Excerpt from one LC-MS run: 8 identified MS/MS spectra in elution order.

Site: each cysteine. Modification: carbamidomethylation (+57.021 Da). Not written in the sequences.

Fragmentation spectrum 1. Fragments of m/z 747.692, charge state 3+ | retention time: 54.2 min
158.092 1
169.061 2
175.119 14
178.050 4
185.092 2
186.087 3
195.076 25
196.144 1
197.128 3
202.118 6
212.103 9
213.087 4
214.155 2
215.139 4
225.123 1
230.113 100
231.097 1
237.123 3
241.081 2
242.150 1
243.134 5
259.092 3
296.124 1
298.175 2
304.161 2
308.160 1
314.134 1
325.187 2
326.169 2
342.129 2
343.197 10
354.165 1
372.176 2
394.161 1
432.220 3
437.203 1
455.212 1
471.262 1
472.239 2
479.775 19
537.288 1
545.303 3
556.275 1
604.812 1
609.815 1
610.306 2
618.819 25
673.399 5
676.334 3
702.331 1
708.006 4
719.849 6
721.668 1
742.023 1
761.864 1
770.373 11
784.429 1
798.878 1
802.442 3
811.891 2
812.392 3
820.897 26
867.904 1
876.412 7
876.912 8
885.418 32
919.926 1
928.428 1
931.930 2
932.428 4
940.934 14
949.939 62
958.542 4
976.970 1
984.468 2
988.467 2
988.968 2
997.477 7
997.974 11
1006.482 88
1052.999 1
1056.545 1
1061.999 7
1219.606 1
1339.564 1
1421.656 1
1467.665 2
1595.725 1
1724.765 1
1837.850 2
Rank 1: TQIEETTSDYDREKLQER
Reliability: 99%
Could also be: nothing close
Bond coverage: 16 of 17; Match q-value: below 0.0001; Measured neutral mass: 2240.054 Da; Order not shown by the fragments: T1-Q2
Ion assignments: y1 (175.119) | y2 (304.161) | y3 (432.220) | y4 (545.303) | y5 (673.399) | y6 (802.442) | y7 (958.542) | y7++ (479.775) | y8++ (537.288) | y9++ (618.819) | y10++ (676.334) | y11++ (719.849) | y12++ (770.373) | y13++ (820.897) | y14++ (885.418) | y15++ (949.939) | y16++ (1006.482) | b2 (230.113) | b3 (343.197) | b4 (472.239) | b6 (702.331) | y1-NH3 (158.092) | y6-H2O (784.429) | y7-NH3++ (471.262) | y8-NH3 (1056.545) | y9-NH3 (1219.606) | y9-H2O++ (609.815) | y9-NH3++ (610.306) | y11-NH3 (1421.656) | y12-NH3++ (761.864) | y13-H2O++ (811.891) | y14-H2O++ (876.412) | y14-NH3++ (876.912) | y15-H2O++ (940.934) | y16-H2O++ (997.477) | y16-NH3++ (997.974) | y17-NH3++ (1061.999) | b2-H2O (212.103) | b2-NH3 (213.087) | b3-H2O (325.187) | b3-NH3 (326.169) | b4-NH3 (455.212) | a2 (202.118) | prec-NH3+++ (742.023) | int. QI-CO (214.155) | int. IE-CO (215.139) | int. IE-H2O (225.123) | int. ET (231.097) | int. EE-H2O (241.081) | int. QI (242.150) | int. IE (243.134) | int. EE (259.092) | int. IEE-H2O (354.165) | int. IEE (372.176) | y13-H2O++ 13C (812.392)

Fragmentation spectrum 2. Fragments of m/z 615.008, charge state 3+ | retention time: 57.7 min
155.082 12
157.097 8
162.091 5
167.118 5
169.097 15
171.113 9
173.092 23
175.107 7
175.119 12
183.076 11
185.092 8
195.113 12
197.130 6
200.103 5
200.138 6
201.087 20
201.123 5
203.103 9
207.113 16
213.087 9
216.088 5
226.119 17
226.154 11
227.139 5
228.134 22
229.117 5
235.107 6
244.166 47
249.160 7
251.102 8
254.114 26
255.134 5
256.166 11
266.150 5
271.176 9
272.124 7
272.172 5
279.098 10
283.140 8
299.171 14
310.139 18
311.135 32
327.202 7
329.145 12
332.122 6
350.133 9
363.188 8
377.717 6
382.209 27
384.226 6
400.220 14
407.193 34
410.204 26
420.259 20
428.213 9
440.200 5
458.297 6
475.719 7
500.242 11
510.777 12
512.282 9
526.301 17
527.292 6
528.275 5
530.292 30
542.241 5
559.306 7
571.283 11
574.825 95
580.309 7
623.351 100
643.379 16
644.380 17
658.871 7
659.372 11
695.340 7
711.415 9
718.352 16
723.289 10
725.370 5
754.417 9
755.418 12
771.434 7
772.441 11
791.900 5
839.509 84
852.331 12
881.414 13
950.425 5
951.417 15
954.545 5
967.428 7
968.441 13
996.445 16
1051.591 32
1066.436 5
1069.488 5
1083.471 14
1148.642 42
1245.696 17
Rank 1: EAAGVVAPPPDPQRPLTK
Reliability: 99%
Could also be: nothing close
Bond coverage: 11 of 17; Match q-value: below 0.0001; Measured neutral mass: 1842.002 Da; Order not shown by the fragments: E1-A2, P12-R14, P15-K18
Ion assignments: y4 (458.297) | y7 (839.509) | y7++ (420.259) | y8 (954.545) | y9 (1051.591) | y9++ (526.301) | y10 (1148.642) | y10++ (574.825) | y11 (1245.696) | y11++ (623.351) | y12++ (658.871) | b2 (201.087) | b3 (272.124) | b4 (329.145) | b5 (428.213) | b2-H2O (183.076) | b3-H2O (254.114) | b4-H2O (311.135) | b5-H2O (410.204) | b7-H2O (580.309) | a2 (173.092) | a5 (400.220) | int. GV (157.097) | int. PP-CO (167.118) | int. AP (169.097) | int. VA (171.113) | int. PD-CO (185.092) | int. PP (195.113) | int. AAG (200.103) | int. PD (213.087) | int. PQ (226.119) | int. AGV (228.134) | int. GVV (256.166) | int. APP (266.150) | int. AAGV (299.171) | int. PPD (310.139) | int. AGVV (327.202) | int. PPPD (407.193) | y12++ 13C (659.372)
Likely interfering peptide: FSDYFAHSEK (2+), giving b2 (235.107) | b3 (350.133) | y3 (363.188) | y5 (571.283) | y6 (718.352) | y7 (881.414) | y8 (996.445) | y9 (1083.471)

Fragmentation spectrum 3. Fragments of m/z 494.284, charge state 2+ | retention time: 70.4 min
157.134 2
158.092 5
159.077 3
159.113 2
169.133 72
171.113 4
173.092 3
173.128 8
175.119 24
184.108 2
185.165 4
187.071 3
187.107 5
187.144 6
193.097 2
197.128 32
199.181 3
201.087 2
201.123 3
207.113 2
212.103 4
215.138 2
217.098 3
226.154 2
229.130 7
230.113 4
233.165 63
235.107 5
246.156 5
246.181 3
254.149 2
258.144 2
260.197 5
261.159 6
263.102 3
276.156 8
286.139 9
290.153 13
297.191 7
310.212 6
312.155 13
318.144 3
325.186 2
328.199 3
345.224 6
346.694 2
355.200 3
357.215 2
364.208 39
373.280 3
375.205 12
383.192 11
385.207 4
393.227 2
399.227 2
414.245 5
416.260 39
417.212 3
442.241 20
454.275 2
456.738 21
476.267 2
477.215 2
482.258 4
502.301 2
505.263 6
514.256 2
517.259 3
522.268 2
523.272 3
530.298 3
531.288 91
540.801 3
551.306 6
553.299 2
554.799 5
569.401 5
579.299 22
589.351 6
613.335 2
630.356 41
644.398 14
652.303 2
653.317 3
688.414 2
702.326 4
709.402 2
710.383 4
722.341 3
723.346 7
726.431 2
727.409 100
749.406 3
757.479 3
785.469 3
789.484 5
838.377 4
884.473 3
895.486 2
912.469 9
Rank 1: FIPVDAVAR
Reliability: 99%
Could also be: nothing close
Bond coverage: 7 of 8; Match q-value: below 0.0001; Measured neutral mass: 986.553 Da; Order not shown by the fragments: F1-I2
Ion assignments: y1 (175.119) | y2 (246.156) | y3 (345.224) | y4 (416.260) | y5 (531.288) | y6 (630.356) | y7 (727.409) | y7++ (364.208) | b2 (261.159) | y1-NH3 (158.092) | y2-NH3 (229.130) | y3-NH3 (328.199) | y5-NH3 (514.256) | y6-NH3 (613.335) | y7-H2O (709.402) | y7-NH3 (710.383) | y7-H2O++ (355.200) | a2 (233.165) | int. DA-CO (159.077) | int. PV-CO (169.133) | int. AV (171.113) | int. DA (187.071) | int. PV (197.128) | int. VDA (286.139) | int. IPV (310.212) | int. PVD (312.155) | int. PVDA (383.192) | int. VDAV (385.207) | int. PVDAV (482.258) | int. PVDAVA (553.299)

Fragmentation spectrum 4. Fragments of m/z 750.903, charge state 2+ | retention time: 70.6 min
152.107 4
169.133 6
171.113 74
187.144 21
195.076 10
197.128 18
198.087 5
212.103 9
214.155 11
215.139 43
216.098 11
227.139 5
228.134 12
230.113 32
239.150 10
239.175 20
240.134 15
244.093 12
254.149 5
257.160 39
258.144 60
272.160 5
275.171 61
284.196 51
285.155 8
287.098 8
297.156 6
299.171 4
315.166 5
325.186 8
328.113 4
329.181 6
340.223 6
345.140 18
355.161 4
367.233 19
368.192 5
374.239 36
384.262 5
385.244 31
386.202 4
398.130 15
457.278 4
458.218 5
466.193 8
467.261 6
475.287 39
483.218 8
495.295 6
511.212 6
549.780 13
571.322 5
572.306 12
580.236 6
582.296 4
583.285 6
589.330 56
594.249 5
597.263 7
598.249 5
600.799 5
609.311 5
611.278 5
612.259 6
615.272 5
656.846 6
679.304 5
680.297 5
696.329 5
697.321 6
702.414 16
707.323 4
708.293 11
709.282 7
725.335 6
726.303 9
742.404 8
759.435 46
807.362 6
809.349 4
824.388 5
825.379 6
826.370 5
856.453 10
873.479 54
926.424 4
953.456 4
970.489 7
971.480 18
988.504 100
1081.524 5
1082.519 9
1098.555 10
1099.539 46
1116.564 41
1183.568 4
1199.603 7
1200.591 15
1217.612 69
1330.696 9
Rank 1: GLLTQDNGLNTVQK
Reliability: 99%
Could also be: nothing close
Bond coverage: 11 of 13; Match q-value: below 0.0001; Measured neutral mass: 1499.791 Da; Order not shown by the fragments: G1-L2, Q13-K14
Ion assignments: y2 (275.171) | y3 (374.239) | y4 (475.287) | y5 (589.330) | y6 (702.414) | y7 (759.435) | y8 (873.479) | y9 (988.504) | y10 (1116.564) | y11 (1217.612) | y11++ (609.311) | y12 (1330.696) | b2 (171.113) | b3 (284.196) | b4 (385.244) | y2-H2O (257.160) | y2-NH3 (258.144) | y4-H2O (457.278) | y5-H2O (571.322) | y5-NH3 (572.306) | y8-NH3 (856.453) | y9-H2O (970.489) | y9-NH3 (971.480) | y10-H2O (1098.555) | y10-NH3 (1099.539) | y10-H2O++ (549.780) | y11-H2O (1199.603) | y11-NH3 (1200.591) | y11-NH3++ (600.799) | y12-H2O++ (656.846) | b4-H2O (367.233) | b5-H2O (495.295) | int. LT-CO (187.144) | int. LT-H2O (197.128) | int. NT-H2O (198.087) | int. TQ-H2O (212.103) | int. LT (215.139) | int. NT (216.098) | int. LN (228.134) | int. TQ (230.113) | int. QD (244.093) | int. NGL (285.155) | int. DNG (287.098) | int. NTV-H2O (297.156) | int. NTV (315.166) | int. LNT (329.181) | int. TQD (345.140) | int. GLNT (386.202)

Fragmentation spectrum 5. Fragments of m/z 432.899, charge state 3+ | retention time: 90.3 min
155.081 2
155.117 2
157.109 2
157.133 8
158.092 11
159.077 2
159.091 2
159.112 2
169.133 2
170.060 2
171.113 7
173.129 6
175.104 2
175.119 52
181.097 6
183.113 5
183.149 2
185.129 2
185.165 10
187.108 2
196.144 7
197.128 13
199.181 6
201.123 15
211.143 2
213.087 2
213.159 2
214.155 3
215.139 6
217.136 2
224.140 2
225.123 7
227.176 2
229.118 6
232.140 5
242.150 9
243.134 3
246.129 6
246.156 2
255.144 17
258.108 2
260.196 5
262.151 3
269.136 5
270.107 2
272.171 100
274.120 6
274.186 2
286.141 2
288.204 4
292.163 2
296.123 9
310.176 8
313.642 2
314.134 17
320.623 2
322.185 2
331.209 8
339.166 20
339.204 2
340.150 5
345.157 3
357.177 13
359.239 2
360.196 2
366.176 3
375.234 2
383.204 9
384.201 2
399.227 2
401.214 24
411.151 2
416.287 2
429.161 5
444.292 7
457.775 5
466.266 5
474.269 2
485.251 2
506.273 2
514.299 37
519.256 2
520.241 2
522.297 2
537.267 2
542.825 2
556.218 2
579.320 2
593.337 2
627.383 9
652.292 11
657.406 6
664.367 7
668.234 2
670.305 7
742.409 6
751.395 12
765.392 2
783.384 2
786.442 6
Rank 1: QLDPTDLIEPR
Reliability: 99%
Could also be: nothing close
Bond coverage: 8 of 10; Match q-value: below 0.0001; Measured neutral mass: 1295.675 Da; Order not shown by the fragments: Q1-L2, P4-T5
Ion assignments: y1 (175.119) | y2 (272.171) | y3 (401.214) | y4 (514.299) | y5 (627.383) | y6 (742.409) | b2 (242.150) | b3 (357.177) | b6 (670.305) | b7 (783.384) | y1-H2O (157.109) | y1-NH3 (158.092) | y2-NH3 (255.144) | y3-H2O (383.204) | b2-H2O (224.140) | b2-NH3 (225.123) | b3-H2O (339.166) | b3-NH3 (340.150) | b5-H2O (537.267) | b6-H2O (652.292) | a2 (214.155) | int. LI-CO (199.181) | int. LD-CO (201.123) | int. DP (213.087) | int. IE-CO (215.139) | int. LI (227.176) | int. LD (229.118) | int. IE (243.134) | int. DPT-H2O (296.123) | int. DPT (314.134) | int. DPTD (429.161)

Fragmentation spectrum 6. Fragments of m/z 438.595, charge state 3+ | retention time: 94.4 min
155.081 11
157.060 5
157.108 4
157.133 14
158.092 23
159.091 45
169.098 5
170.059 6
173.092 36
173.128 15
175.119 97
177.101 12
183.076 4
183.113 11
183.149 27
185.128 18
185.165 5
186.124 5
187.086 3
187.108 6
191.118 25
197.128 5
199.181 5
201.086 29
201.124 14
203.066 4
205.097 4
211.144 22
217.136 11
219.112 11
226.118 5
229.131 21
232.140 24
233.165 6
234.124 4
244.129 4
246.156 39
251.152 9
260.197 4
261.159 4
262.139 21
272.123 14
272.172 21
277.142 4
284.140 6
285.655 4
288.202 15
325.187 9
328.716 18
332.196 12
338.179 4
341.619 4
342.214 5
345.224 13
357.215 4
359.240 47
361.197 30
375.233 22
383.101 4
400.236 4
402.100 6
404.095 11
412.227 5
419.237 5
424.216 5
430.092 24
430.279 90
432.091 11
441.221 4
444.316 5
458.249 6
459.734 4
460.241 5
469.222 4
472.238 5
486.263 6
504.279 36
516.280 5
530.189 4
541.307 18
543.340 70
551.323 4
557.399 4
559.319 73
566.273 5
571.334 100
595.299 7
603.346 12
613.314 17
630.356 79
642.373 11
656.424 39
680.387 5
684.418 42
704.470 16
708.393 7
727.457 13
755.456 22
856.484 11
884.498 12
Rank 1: GFRPLIAEALAR
Reliability: 99%
Could also be: nothing close
Bond coverage: 10 of 11; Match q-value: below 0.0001; Measured neutral mass: 1312.763 Da; Order not shown by the fragments: G1-F2
Ion assignments: y1 (175.119) | y2 (246.156) | y3 (359.240) | y4 (430.279) | y5 (559.319) | y6 (630.356) | b2 (205.097) | b3 (361.197) | b4 (458.249) | b5 (571.334) | b6 (684.418) | b7 (755.456) | b8 (884.498) | y1-H2O (157.108) | y1-NH3 (158.092) | y2-NH3 (229.131) | y3-NH3 (342.214) | y5-H2O (541.307) | b2-H2O (187.086) | b4-NH3 (441.221) | a2 (177.101) | a5 (543.340) | a6 (656.424) | a7 (727.457) | int. IA-CO (157.133) | int. AE-CO (173.092) | int. AE-H2O (183.076) | int. PL-CO (183.149) | int. IA (185.128) | int. AE (201.086) | int. PL (211.144) | int. AEA (272.123)

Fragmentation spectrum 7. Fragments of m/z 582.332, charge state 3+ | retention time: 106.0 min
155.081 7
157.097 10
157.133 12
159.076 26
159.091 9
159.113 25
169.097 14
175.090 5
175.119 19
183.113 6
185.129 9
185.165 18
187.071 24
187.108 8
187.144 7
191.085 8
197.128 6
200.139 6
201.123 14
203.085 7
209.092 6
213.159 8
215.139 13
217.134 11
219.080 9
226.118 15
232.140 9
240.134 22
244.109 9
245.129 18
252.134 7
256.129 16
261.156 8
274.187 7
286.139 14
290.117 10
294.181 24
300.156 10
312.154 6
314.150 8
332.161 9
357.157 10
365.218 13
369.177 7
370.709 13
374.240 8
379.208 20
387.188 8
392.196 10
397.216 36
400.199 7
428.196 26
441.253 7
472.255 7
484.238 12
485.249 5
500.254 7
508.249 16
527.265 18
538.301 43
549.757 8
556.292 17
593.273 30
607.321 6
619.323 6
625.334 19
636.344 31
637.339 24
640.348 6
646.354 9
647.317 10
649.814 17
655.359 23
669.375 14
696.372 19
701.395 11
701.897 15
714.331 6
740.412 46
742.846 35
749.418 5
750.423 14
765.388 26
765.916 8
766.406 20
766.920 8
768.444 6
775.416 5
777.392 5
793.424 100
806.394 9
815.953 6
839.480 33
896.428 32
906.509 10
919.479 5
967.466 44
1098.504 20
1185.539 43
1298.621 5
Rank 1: LAKPGAMAVLPASPFFK
Reliability: 99%
Could also be: nothing close
Bond coverage: 10 of 16; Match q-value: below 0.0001; Measured neutral mass: 1743.974 Da; Order not shown by the fragments: L1-A2, K3-M7, F16-K17
Ion assignments: y2 (294.181) | y3 (441.253) | y4 (538.301) | y5 (625.334) | y6 (696.372) | y7 (793.424) | y7++ (397.216) | y8 (906.509) | b2 (185.129) | b7 (669.375) | b8 (740.412) | b8++ (370.709) | b9 (839.480) | y5-H2O (607.321) | y7-H2O (775.416) | b4-NH3++ (197.128) | b6-NH3++ (261.156) | a2 (157.133) | int. PGA (226.118) | int. PAS (256.129) | int. SPF-H2O (314.150) | int. SPF (332.161) | int. PGAM (357.157) | int. PFF (392.196) | int. PGAMA (428.196) | int. PASPF (500.254) | int. PGAMAV (527.265) | int. PASPFF (647.317)
Likely interfering peptide: ASVGEISMAMEKEFGR (3+), giving b2 (159.076) | y1 (175.119) | y2 (232.140) | y3 (379.208) | y4 (508.249) | y5 (636.344) | y6 (765.388) | y7 (896.428) | y8 (967.466) | y9 (1098.504) | y10 (1185.539) | y11 (1298.621)

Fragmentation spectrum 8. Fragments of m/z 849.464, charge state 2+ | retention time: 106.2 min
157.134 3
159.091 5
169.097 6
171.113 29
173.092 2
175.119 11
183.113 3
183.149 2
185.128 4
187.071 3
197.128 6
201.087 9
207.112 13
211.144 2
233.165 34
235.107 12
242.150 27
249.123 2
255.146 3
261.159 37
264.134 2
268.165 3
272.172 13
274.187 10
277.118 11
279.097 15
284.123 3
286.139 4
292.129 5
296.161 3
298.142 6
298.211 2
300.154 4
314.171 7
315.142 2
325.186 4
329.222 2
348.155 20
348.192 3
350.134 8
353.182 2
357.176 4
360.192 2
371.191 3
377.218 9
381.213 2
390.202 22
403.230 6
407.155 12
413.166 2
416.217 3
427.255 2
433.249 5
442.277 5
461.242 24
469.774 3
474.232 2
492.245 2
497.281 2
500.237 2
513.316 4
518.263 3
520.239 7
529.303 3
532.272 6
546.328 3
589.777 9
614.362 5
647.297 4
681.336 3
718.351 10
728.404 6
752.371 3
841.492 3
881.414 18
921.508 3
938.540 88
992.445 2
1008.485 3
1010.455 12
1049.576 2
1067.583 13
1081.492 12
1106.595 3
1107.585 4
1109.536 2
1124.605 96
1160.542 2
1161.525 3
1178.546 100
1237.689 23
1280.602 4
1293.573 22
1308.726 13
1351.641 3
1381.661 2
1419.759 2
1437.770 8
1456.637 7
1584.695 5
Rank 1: LFEAIGEPLNTAGLPR
Reliability: 99%
Could also be: nothing close
Bond coverage: 13 of 15; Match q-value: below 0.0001; Measured neutral mass: 1696.913 Da; Order not shown by the fragments: L1-F2, G13-L14
Ion assignments: y1 (175.119) | y2 (272.172) | y4 (442.277) | y5 (513.316) | y6 (614.362) | y7 (728.404) | y8 (841.492) | y9 (938.540) | y9++ (469.774) | y10 (1067.583) | y11 (1124.605) | y12 (1237.689) | y13 (1308.726) | y14 (1437.770) | b2 (261.159) | b3 (390.202) | b4 (461.242) | y2-NH3 (255.146) | y9-NH3 (921.508) | y10-H2O (1049.576) | y11-H2O (1106.595) | y11-NH3 (1107.585) | y14-H2O (1419.759) | a2 (233.165) | int. AI-CO (157.134) | int. TA (173.092) | int. PL-CO (183.149) | int. AI (185.128) | int. GE (187.071) | int. EA (201.087) | int. PL (211.144) | int. FE-CO (249.123) | int. GLP (268.165) | int. FE (277.118) | int. GEP (284.123) | int. EAI-H2O (296.161) | int. IGE (300.154) | int. EAI (314.171) | int. PLN (325.186) | int. FEA (348.155) | int. EAIG (371.191)
Likely interfering peptide: IGAYDPAEYWEEVR (2+), giving b2 (171.113) | b3 (242.150) | y2 (274.187) | y3 (403.230) | b5 (520.239) | y4 (532.272) | y5 (718.351) | y6 (881.414) | y7 (1010.455) | y8 (1081.492) | y9 (1178.546) | y10 (1293.573) | y11 (1456.637) | y13 (1584.695)

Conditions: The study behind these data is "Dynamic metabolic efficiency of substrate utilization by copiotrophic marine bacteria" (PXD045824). Species in the dataset: Alteromonas macleodii and Ruegeria pomeroyi DSS-3. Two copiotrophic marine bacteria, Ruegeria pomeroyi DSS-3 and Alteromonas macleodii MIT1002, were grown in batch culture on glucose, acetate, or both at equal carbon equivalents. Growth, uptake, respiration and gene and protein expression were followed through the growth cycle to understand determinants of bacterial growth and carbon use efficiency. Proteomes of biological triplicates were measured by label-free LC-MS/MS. Digestion: trypsin. MS instrument: Orbitrap Fusion.